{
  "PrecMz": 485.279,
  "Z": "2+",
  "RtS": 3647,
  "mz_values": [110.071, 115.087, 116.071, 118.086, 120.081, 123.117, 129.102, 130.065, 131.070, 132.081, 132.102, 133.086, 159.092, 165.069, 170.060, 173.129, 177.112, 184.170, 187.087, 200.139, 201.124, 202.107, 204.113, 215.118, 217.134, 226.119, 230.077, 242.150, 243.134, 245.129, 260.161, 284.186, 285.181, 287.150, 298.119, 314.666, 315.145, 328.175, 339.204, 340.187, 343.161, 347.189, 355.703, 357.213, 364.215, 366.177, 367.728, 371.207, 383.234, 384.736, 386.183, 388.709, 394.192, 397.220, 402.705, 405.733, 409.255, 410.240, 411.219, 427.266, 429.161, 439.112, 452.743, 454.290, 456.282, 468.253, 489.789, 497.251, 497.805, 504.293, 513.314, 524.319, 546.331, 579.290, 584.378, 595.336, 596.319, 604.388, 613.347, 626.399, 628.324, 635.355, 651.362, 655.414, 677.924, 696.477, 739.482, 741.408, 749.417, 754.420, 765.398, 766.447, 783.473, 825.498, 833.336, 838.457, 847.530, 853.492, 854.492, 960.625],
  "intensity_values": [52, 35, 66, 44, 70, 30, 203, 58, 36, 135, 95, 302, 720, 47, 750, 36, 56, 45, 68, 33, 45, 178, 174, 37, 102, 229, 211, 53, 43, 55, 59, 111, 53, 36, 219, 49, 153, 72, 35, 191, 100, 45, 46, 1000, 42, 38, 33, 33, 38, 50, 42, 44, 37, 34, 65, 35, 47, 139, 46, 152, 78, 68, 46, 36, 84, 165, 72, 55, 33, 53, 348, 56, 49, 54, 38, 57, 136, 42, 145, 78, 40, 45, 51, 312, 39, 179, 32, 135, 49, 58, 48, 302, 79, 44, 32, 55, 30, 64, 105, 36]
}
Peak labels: 132.10 y(1) +I, 260.16 y(2) +Q, 357.21 y(3) +P, 456.28 y(4) +V, 584.38 y(5) +K, 655.41 y(6) +A, 783.47 y(7) +Q, 315.15 b(2) +WQ, 386.18 b(3) +A, 613.35 b(5) +KV, 355.70 b(6)++ +P, 838.46 b(7) +Q, 242.15 y(2)-H2O, 243.13 y(2)-NH3, 339.20 y(3)-H2O, 340.19 y(3)-NH3, 766.45 y(7)-NH3, 298.12 b(2)-NH3, 497.25 b(4)-NH3, 595.34 b(5)-H2O, 596.32 b(5)-NH3, 347.19 b(6)-NH3++, 411.22 b(7)-NH3++, 287.15 a(2), 427.27 internal QAKV, 159.09 imm(W)
Ranked matches:
1. WQAKVPQI - 99%
PTMs: none
Chemical formula: C46H72N12O11
Calculated monoisotopic mass: 968.5444 Da
Bond coverage: 7 of 7
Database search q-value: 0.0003
Protein match: Cytoplasmic dynein 1 heavy chain 1 (DYNC1H1, Q14204)
Precursor neutral mass: 968.543 Da
Residues the ladder does not order: none

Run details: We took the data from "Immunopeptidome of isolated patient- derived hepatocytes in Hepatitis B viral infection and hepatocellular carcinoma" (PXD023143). Taxon: Homo sapiens. Recorded for this sample: extract: HLA-I bound peptides (immunoprecipitation). Protease: none. Recorded with HCD fragmentation (instrument: Orbitrap Fusion Lumos).